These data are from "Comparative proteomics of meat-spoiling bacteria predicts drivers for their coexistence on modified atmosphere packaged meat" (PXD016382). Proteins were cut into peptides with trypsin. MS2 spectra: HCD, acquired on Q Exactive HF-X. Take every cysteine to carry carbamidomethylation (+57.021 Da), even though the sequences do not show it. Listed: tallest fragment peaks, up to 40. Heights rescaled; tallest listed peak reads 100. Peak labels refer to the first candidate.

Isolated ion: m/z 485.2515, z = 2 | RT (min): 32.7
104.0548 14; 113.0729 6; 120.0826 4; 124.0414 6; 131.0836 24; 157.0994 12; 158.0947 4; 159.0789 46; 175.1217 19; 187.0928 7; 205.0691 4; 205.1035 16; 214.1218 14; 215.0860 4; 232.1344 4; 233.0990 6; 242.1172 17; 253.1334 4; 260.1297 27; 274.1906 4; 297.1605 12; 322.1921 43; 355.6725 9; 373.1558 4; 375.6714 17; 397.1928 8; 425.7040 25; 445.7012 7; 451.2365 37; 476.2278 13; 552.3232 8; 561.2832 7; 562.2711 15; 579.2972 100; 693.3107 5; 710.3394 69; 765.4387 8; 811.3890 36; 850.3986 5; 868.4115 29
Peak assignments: y1 +R = 175.1217, y4 +YLT = 552.3232, y6 +NV = 765.4387, y1-NH3 = 158.0947, imm M = 104.0548
Peptide call: GM[Oxidation]NVYLTR
Assignment confidence: probable, 90%
PTMs: oxidation on M2; Share of listed intensity explained: 8%; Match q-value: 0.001; From protein: Peptide chain release factor 3 (prfC, A0A1D2K1X5); Protein's organism: Brochothrix thermosphacta